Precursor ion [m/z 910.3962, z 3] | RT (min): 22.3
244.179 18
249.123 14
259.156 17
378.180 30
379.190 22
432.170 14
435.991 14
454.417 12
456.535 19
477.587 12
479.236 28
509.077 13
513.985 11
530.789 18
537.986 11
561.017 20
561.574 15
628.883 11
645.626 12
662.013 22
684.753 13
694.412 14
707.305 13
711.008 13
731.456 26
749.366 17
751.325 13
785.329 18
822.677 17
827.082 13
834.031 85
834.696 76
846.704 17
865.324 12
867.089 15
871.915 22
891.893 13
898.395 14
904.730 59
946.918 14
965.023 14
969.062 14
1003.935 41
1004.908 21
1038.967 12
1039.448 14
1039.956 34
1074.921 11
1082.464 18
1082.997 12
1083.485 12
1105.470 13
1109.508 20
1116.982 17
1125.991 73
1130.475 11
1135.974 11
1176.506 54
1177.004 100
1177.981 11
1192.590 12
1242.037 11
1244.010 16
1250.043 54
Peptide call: no reliable match
Neutral mass: 2728.167 Da

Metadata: Digestion enzyme: trypsin. These spectra were measured on timsTOF Pro.